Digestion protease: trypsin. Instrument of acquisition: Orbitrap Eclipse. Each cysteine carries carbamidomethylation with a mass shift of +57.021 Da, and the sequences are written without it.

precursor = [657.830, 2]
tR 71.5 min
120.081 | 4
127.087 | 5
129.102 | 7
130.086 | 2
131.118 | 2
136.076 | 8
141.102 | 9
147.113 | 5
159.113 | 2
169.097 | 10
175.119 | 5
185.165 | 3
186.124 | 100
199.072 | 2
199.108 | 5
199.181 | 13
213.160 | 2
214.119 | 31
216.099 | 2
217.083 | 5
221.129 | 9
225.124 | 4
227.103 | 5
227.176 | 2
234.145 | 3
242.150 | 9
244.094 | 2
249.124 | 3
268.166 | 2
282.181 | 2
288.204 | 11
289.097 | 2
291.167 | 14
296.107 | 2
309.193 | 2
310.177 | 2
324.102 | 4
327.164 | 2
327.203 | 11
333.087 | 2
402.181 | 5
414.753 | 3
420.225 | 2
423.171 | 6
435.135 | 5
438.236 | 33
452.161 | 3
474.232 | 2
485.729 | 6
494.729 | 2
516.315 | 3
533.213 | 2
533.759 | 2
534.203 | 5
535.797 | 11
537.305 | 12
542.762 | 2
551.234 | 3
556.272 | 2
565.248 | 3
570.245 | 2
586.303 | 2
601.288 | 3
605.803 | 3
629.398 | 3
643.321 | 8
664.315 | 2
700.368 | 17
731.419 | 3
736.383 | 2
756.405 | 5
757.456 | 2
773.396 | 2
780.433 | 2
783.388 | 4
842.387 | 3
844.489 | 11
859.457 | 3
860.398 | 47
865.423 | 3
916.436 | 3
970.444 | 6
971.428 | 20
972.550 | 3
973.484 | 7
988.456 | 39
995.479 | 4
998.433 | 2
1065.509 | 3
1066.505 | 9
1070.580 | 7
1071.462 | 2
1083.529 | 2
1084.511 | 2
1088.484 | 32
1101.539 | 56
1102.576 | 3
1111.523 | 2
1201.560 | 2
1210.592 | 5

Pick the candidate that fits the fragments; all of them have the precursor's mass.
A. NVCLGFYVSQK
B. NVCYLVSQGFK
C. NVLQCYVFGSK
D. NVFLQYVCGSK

(C)
A count of matched b and y ions gives 3 for A, 3 for B, 12 for C and 5 for D.

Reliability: firm, 99%
Fragment assignments:
imm F: 120.08
y1-H2O: 129.10
y1-NH3: 130.09
imm Y: 136.08
y1: 147.11
internal VL-CO: 185.17
a2: 186.12
internal VL: 213.16
b2: 214.12
y2: 234.15
internal LQ: 242.15
internal QC: 289.10
y3: 291.17
internal CY-CO: 296.11
b3-H2O: 309.19
b3-NH3: 310.18
internal CY: 324.10
b3: 327.20
internal LQC: 402.18
y4-H2O: 420.23
internal CYV: 423.17
y4: 438.24
internal QCY: 452.16
y8-H2O 2+: 485.73
y8 2+: 494.73
y5: 537.31
y9-NH3 2+: 542.76
internal LQCY: 565.25
y6: 700.37
y7-H2O: 842.39
y7: 860.40
y8-H2O: 970.44
y8-NH3: 971.43
y8: 988.46
y9-H2O: 1083.53
y9-NH3: 1084.51
y9: 1101.54